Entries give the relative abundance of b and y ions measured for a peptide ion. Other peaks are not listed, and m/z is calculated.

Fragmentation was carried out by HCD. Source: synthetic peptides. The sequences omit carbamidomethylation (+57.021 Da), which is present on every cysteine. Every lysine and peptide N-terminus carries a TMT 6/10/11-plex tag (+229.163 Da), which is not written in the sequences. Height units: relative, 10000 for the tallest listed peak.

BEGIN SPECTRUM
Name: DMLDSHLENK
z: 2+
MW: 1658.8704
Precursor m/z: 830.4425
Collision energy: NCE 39
mass/charge | I(rel) | Ion
:-: | :-: | :-:
345.197 | 6201 | b1
376.276 | 3201 | y1
464.723 | 500 | b6++
476.238 | 4399 | b2
490.319 | 3799 | y2
589.322 | 1801 | b3
619.361 | 4500 | y3
704.349 | 10000 | b4
732.445 | 3501 | y4
791.381 | 3101 | b5
869.504 | 1000 | y5
928.440 | 3501 | b6
956.536 | 3401 | y6
1041.524 | 1700 | b7
1071.563 | 1000 | y7
1170.566 | 1100 | b8
1184.647 | 700 | y8
END SPECTRUM

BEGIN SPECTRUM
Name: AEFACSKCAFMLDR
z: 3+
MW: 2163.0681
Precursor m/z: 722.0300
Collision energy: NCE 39
mass/charge | I(rel) | Ion
:-: | :-: | :-:
175.119 | 10000 | y1
290.146 | 700 | y2
301.207 | 1899 | b1
403.230 | 400 | y3
430.250 | 2700 | b2
534.270 | 600 | y4
577.318 | 2000 | b3
626.842 | 1700 | b7++
635.336 | 300 | y8++
648.355 | 2000 | b4
678.852 | 500 | y9++
681.339 | 800 | y5
706.857 | 1400 | b8++
742.376 | 2700 | b9++
752.376 | 700 | y6
758.867 | 600 | y10++
794.386 | 900 | y11++
808.386 | 600 | b5
815.910 | 2100 | b10++
867.920 | 1200 | y12++
881.430 | 800 | b11++
912.407 | 1100 | y7
932.441 | 400 | y13++
995.485 | 1801 | b13++
END SPECTRUM

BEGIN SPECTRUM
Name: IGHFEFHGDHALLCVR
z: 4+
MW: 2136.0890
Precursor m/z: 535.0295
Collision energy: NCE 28
mass/charge | I(rel) | Ion
:-: | :-: | :-:
175.119 | 625 | y1
269.171 | 3750 | b3++
342.705 | 1875 | b4++
400.276 | 2500 | b2
407.226 | 3750 | b5++
423.879 | 1250 | b9+++
434.218 | 3125 | y3
434.745 | 2500 | y7++
469.565 | 10000 | b10+++
480.761 | 625 | b6++
493.244 | 7500 | b11+++
520.769 | 1250 | y9++
530.939 | 2500 | b12+++
534.261 | 2500 | y13+++
537.335 | 6250 | b3
547.302 | 8750 | y4
549.290 | 1250 | b7++
589.298 | 3125 | y10++
635.314 | 5625 | b9++
660.386 | 8750 | y5
662.833 | 3750 | y11++
703.844 | 3750 | b10++
727.354 | 2500 | y12++
731.423 | 4375 | y6
739.362 | 1875 | b11++
800.888 | 2500 | y13++
813.446 | 625 | b5
960.514 | 625 | b6
1040.531 | 625 | y9
END SPECTRUM

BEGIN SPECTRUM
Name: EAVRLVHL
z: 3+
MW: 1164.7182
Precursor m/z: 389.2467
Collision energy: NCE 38
mass/charge | I(rel) | Ion
:-: | :-: | :-:
132.102 | 1200 | y1
269.161 | 800 | y2
319.211 | 200 | y5++
343.213 | 10000 | b4++
359.213 | 1000 | b1
368.229 | 200 | y3
399.755 | 2800 | b5++
430.250 | 1700 | b2
449.290 | 2400 | b6++
517.819 | 500 | b7++
529.318 | 1000 | b3
685.419 | 200 | b4
798.503 | 200 | b5
807.520 | 100 | y7
897.572 | 200 | b6
END SPECTRUM

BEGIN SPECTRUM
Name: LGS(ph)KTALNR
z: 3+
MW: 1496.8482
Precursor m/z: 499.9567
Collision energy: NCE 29
mass/charge | I(rel) | Ion
:-: | :-: | :-:
175.119 | 5200 | y1
289.162 | 800 | y2
343.254 | 1000 | b1
402.246 | 1801 | y3
462.770 | 1000 | b4++
466.298 | 10000 | y6++
513.293 | 800 | b5++
548.812 | 1899 | b6++
549.797 | 400 | y7++
574.331 | 1200 | y5
578.308 | 400 | y8++
605.354 | 2100 | b7++
662.376 | 2600 | b8++
END SPECTRUM

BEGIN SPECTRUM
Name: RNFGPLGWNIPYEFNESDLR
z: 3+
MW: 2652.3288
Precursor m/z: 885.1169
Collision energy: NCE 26
mass/charge | I(rel) | Ion
:-: | :-: | :-:
175.119 | 300 | y1
288.203 | 6299 | y2
457.774 | 300 | b6++
486.285 | 400 | b7++
490.262 | 400 | y4
579.325 | 1000 | b8++
619.305 | 200 | y5
635.291 | 3000 | y10++
636.346 | 7598 | b9++
691.833 | 300 | y11++
692.888 | 10000 | b10++
733.348 | 200 | y6
741.414 | 200 | b11++
822.946 | 300 | b12++
880.416 | 1400 | y7
887.467 | 900 | b13++
914.541 | 200 | b6
971.562 | 100 | b7
1009.458 | 600 | y8
1018.023 | 200 | b15++
1172.522 | 400 | y9
1183.574 | 2600 | b18++
1240.116 | 100 | b19++
1269.575 | 4199 | y10
1382.659 | 200 | y11
1384.769 | 600 | b10
END SPECTRUM

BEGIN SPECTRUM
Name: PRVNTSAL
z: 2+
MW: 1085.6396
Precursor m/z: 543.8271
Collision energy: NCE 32
mass/charge | I(rel) | Ion
:-: | :-: | :-:
132.102 | 2000 | y1
203.139 | 2200 | y2
290.171 | 400 | y3
348.721 | 900 | b4++
399.245 | 1200 | b5++
442.761 | 6899 | b6++
478.280 | 10000 | b7++
582.393 | 200 | b3
696.435 | 400 | b4
797.483 | 400 | b5
884.515 | 1600 | b6
955.552 | 1300 | b7
END SPECTRUM